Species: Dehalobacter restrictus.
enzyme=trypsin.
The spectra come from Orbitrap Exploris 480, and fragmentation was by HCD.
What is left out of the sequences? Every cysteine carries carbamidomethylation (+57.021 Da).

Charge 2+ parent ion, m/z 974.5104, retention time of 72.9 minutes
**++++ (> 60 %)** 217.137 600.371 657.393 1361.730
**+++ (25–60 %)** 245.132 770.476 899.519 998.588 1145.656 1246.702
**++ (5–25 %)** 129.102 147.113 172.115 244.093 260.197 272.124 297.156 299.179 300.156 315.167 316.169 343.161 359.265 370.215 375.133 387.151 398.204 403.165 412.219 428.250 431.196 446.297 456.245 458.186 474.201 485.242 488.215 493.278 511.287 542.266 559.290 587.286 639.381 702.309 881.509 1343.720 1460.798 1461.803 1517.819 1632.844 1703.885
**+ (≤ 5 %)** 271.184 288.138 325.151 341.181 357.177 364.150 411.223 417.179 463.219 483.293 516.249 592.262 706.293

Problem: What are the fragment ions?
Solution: 129.102: y1-18; 147.113: y1; 217.137: a2; 244.093: int. ADG; 245.132: b2; 260.197: y2; 272.124: int. DGV; 300.156: int. LAD; 316.169: b3; 341.181: int. PGSV; 343.161: int. ADGV; 357.177: int. LADG; 359.265: y3; 364.150: int. DTF; 387.151: int. DGVD; 431.196: b4; 446.297: y4; 463.219: int. VDTF; 488.215: b5; 559.290: a6; 587.286: b6; 600.371: y6; 639.381: y7-18; 657.393: y7; 702.309: b7; 770.476: y8; 881.509: y9-18; 899.519: y9; 998.588: y10; 1145.656: y11; 1246.702: y12; 1343.720: y13-18; 1361.730: y13; 1460.798: y14; 1461.803: y14 isotope; 1517.819: y15; 1632.844: y16; 1703.885: y17

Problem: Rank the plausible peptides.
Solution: MLADGVDTFVELGPGSVLK [99%]

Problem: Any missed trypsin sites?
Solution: There are none.

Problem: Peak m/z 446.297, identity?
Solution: The peak at m/z 446.297 is y4: the last 4 residues (SVLK), charge 1+.